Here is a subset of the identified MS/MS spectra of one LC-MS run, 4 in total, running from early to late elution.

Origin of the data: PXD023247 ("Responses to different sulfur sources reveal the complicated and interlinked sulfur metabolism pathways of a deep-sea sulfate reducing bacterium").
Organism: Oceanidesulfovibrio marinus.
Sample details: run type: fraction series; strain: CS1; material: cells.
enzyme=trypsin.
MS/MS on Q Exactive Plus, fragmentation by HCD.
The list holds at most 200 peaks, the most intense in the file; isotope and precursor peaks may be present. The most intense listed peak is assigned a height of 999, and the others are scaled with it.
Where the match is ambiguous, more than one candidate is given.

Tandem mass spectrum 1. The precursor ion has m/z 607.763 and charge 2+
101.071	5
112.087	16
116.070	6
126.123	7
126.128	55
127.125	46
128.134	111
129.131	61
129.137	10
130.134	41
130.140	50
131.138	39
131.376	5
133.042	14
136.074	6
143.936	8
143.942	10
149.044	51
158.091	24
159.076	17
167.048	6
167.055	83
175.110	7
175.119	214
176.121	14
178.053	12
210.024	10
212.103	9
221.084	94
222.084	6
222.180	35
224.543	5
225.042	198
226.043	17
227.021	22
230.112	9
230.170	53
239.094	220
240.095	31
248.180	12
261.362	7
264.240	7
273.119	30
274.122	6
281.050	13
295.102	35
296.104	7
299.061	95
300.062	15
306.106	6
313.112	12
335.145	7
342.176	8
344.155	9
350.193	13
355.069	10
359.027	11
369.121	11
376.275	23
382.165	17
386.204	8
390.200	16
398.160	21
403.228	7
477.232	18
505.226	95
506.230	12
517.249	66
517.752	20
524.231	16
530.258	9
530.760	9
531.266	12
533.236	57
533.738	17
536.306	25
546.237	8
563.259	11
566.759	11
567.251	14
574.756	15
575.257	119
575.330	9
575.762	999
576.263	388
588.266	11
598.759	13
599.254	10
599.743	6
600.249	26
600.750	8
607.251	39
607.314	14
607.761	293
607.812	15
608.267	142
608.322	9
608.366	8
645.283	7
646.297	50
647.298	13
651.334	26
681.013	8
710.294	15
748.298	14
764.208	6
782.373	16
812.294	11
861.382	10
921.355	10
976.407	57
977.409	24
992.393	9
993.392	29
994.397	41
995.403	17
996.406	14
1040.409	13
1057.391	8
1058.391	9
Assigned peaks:
- 112.087: imm(R-NH3)
- 126.123: tag reporter
- 126.128: tag reporter
- 127.125: tag reporter
- 128.134: tag reporter
- 129.131: tag reporter
- 129.137: tag reporter
- 130.134: tag reporter
- 130.140: tag reporter
- 131.138: tag reporter
- 133.042: imm(C(cam))
- 158.091: y1-NH3
- 175.119: y1
- 176.121: y1 M+1
- 230.170: whole tag
- 273.119: y2-NH3
- 274.122: y2-NH3 M+1
- 386.204: y3-NH3
- 390.200: b1
- 403.228: y3
- 477.232: a2
- 505.226: b2
- 506.230: b2 M+1
- 546.237: y4-NH3
- 563.259: y4
- 575.762: prec-CH4SO^2
- 576.263: prec-CH4SO^2 M+1
- 588.266: b3-CH4SO
- 598.759: prec-H2O^2
- 607.761: prec^2
- 608.267: prec^2 M+1
- 646.297: y5-CH4SO
- 647.298: y5-CH4SO M+1
- 710.294: y5
- 748.298: b4-CH4SO
- 812.294: b4
- 861.382: b5-CH4SO
- 976.407: b6-CH4SO
- 977.409: b6-CH4SO M+1
- 1040.409: b6
Candidate sequences:
1) (+229.16)-C(+57.02)DM(+15.99)C(+57.02)LDR: 0.90
PTMs: a TMT 6/10/11-plex tag on the N-terminus, carbamidomethylation on C1, oxidation on M3 and carbamidomethylation on C4; Elemental formula: C43[13C]4H80N13[15N]O17S3; Calculated monoisotopic mass: 1213.5093 Da; Bond coverage: 5 of 6

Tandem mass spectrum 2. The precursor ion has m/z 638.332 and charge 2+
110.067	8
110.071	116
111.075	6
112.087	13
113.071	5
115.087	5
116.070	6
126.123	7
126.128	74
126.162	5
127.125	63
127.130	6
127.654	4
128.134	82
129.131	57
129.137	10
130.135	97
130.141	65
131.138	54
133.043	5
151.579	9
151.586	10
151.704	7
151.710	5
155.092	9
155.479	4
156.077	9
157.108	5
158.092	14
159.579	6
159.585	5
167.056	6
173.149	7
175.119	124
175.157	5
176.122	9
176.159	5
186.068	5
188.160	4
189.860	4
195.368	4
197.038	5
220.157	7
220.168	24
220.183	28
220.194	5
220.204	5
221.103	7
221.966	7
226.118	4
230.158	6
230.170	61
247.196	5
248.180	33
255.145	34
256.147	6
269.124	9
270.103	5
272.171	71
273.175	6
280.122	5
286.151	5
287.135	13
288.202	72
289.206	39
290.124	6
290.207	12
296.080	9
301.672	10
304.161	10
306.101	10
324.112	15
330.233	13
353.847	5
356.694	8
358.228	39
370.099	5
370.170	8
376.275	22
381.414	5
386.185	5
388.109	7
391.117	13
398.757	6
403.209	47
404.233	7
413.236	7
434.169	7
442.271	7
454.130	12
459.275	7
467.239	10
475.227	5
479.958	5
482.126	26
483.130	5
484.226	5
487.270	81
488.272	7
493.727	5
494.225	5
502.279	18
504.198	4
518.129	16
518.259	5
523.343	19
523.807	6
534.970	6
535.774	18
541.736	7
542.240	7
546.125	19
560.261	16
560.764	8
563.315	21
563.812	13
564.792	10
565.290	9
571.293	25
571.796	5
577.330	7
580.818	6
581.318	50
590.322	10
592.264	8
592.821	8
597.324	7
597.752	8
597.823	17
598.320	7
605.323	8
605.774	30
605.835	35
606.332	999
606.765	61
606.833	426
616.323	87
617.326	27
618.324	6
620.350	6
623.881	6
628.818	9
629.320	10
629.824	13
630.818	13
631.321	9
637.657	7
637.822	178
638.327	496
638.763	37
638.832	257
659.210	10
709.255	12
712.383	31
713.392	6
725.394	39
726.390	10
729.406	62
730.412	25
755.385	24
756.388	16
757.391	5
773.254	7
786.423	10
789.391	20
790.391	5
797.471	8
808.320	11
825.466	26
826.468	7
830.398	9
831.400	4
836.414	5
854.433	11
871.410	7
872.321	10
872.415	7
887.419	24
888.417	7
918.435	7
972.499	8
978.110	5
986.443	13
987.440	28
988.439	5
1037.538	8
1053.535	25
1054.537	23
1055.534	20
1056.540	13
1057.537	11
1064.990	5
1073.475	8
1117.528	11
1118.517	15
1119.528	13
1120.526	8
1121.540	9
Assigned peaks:
- 112.087: imm(R-NH3)
- 126.123: tag reporter
- 126.128: tag reporter
- 127.125: tag reporter
- 127.130: tag reporter
- 128.134: tag reporter
- 129.131: tag reporter
- 129.137: tag reporter
- 130.135: tag reporter
- 130.141: tag reporter
- 131.138: tag reporter
- 157.108: y1-H2O
- 158.092: y1-NH3
- 175.119: y1
- 176.122: y1 M+1
- 230.170: whole tag
- 286.151: y2-H2O
- 287.135: y2-NH3
- 304.161: y2
- 330.233: a1
- 358.228: b1
- 434.169: y3-NH3
- 459.275: a2
- 487.270: b2
- 488.272: b2 M+1
- 606.332: prec-CH4SO^2
- 606.833: prec-CH4SO^2 M+1
- 629.320: prec-H2O^2
- 629.824: prec-NH3^2
- 638.327: prec^2
- 638.832: prec^2 M+1
- 712.383: b4
- 713.392: b4 M+1
- 725.394: y6-CH4SO
- 789.391: y6
- 790.391: y6 M+1
- 797.471: a5
- 825.466: b5
- 826.468: b5 M+1
- 854.433: y7-CH4SO
- 918.435: y7
- 972.499: b6
- 1037.538: b7-CH4SO
Candidate sequences:
1) (+229.16)-QEPQLM(+15.99)ER: 0.90
PTMs: a TMT 6/10/11-plex tag on the N-terminus and oxidation on M6; Elemental formula: C50[13C]4H91N14[15N]O18S; Calculated monoisotopic mass: 1274.6492 Da; Bond coverage: 6 of 7

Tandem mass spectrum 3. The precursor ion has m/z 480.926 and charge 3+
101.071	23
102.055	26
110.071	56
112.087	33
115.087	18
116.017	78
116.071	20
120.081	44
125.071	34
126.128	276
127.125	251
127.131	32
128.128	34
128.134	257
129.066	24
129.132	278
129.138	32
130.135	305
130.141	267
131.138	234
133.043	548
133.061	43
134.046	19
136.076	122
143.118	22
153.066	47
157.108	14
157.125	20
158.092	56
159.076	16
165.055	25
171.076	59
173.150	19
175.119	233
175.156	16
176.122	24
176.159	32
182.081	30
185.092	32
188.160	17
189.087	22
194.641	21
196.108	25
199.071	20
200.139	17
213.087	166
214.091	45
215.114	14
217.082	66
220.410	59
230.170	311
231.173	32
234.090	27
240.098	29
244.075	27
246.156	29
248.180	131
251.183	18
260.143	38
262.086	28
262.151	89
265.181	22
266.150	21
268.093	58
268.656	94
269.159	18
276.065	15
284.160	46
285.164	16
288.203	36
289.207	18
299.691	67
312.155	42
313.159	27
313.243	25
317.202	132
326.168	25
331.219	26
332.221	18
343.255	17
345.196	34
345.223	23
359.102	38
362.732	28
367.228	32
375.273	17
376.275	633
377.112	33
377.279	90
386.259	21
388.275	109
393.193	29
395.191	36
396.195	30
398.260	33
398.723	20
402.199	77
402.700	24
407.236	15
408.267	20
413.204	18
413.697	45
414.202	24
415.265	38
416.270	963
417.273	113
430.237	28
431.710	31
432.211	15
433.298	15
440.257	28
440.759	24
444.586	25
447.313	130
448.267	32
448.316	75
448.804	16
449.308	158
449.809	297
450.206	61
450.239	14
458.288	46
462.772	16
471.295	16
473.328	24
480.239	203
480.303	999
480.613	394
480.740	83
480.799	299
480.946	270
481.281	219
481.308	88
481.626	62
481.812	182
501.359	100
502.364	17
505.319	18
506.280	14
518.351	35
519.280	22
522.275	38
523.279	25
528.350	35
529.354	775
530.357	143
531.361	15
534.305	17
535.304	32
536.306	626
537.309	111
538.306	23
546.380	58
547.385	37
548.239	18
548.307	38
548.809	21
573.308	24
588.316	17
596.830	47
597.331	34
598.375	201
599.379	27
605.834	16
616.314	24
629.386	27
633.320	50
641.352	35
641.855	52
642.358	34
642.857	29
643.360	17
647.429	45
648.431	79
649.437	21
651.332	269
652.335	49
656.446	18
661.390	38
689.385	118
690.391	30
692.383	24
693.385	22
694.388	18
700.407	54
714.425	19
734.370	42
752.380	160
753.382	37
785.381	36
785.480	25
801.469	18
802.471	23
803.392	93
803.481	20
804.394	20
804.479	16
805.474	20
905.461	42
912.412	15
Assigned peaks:
- 126.128: tag reporter
- 127.125: tag reporter
- 127.131: tag reporter
- 128.128: tag reporter
- 128.134: tag reporter
- 129.132: tag reporter
- 129.138: tag reporter
- 130.135: tag reporter
- 130.141: tag reporter
- 131.138: tag reporter
- 133.043: imm(C(cam))
- 134.046: imm(C(cam)) M+1
- 189.087: internal TD-CO
- 199.071: internal TD-H2O
- 217.082: internal TD
- 230.170: whole tag
- 231.173: whole tag M+1
- 234.090: internal C(+57.02)T-CO
- 244.075: internal C(+57.02)T-H2O
- 260.143: y2-NH3^2
- 262.086: internal C(+57.02)T
- 268.656: y2^2
- 269.159: y2^2 M+1
- 276.065: internal DC(+57.02)
- 317.202: b1
- 326.168: y3^2
- 359.102: internal C(+57.02)TD-H2O
- 376.275: y1
- 377.112: internal C(+57.02)TD
- 377.279: y1 M+1
- 388.275: a2
- 398.260: b2-H2O
- 416.270: b2
- 417.273: b2 M+1
- 501.359: a3
- 502.364: a3 M+1
- 519.280: y2-NH3
- 529.354: b3
- 530.357: b3 M+1
- 531.361: b3 M+2
- 536.306: y2
- 537.309: y2 M+1
- 633.320: y3-H2O
- 651.332: y3
- 652.335: y3 M+1
- 661.390: a4
- 689.385: b4
- 690.391: b4 M+1
- 734.370: y4-H2O
- 752.380: y4
- 753.382: y4 M+1
- 905.461: b6
- 912.412: y5
Candidate sequences:
1) (+229.16)-SVIC(+57.02)TDC(+57.02)K(+229.16): 0.99
PTMs: a TMT 6/10/11-plex tag on the N-terminus, carbamidomethylation on C4, carbamidomethylation on C7 and a TMT 6/10/11-plex tag on K8; Elemental formula: C54[13C]8H107N13[15N]2O19S2; Calculated monoisotopic mass: 1439.7518 Da; Bond coverage: 7 of 7

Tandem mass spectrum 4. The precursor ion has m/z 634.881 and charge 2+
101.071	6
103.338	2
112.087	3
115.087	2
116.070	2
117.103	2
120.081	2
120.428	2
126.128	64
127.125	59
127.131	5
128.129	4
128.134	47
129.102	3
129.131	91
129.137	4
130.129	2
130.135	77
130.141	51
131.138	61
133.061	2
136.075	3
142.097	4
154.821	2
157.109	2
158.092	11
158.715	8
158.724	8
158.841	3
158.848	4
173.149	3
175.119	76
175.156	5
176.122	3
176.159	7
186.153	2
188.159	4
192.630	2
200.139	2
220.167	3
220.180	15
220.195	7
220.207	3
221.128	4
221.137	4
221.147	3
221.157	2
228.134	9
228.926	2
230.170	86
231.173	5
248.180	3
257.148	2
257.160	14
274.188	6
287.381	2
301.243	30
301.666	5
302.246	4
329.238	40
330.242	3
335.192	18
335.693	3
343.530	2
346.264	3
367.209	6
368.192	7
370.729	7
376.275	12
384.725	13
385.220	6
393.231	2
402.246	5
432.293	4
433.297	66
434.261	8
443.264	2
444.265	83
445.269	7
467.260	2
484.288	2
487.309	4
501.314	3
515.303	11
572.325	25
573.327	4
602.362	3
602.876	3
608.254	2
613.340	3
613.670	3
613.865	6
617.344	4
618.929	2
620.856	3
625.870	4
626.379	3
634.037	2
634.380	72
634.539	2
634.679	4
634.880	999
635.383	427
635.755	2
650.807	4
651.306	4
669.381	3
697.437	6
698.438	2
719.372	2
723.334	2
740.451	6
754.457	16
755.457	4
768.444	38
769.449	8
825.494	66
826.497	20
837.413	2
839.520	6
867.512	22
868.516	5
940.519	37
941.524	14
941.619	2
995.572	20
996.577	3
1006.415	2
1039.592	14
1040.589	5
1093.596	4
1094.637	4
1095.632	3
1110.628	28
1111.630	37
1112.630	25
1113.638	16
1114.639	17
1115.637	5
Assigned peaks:
- 101.071: imm(Q)
- 112.087: imm(R-NH3)
- 126.128: tag reporter
- 127.125: tag reporter
- 127.131: tag reporter
- 128.129: tag reporter
- 128.134: tag reporter
- 129.131: tag reporter
- 129.137: tag reporter
- 130.129: tag reporter
- 130.135: tag reporter
- 130.141: tag reporter
- 131.138: tag reporter
- 157.109: y1-H2O
- 158.092: y1-NH3
- 175.119: y1
- 176.122: y1 M+1
- 200.139: internal VQ-CO
- 228.134: internal VQ
- 230.170: whole tag
- 231.173: whole tag M+1
- 257.160: y2-NH3
- 274.188: y2
- 301.243: a1
- 302.246: a1 M+1
- 329.238: b1
- 330.242: b1 M+1
- 385.220: y3-NH3
- 402.246: y3
- 444.265: b2
- 445.269: b2 M+1
- 484.288: y4-NH3
- 487.309: a3
- 501.314: y4
- 515.303: b3
- 572.325: b4
- 573.327: b4 M+1
- 625.870: prec-H2O^2
- 634.880: prec^2
- 635.383: prec^2 M+1
- 669.381: b5
- 697.437: y6
- 698.438: y6 M+1
- 740.451: a6
- 754.457: y7
- 755.457: y7 M+1
- 768.444: b6
- 769.449: b6 M+1
- 825.494: y8
- 826.497: y8 M+1
- 839.520: a7
- 867.512: b7
- 868.516: b7 M+1
- 940.519: y9
- 941.524: y9 M+1
- 995.572: b8
- 996.577: b8 M+1
- 1094.637: b9
- 1095.632: b9 M+1
Candidate sequences:
1) (+229.16)-VDAGPVVQVR: 0.99
PTMs: a TMT 6/10/11-plex tag on the N-terminus; Elemental formula: C53[13C]4H98N15[15N]O16; Calculated monoisotopic mass: 1267.7451 Da; Bond coverage: 9 of 9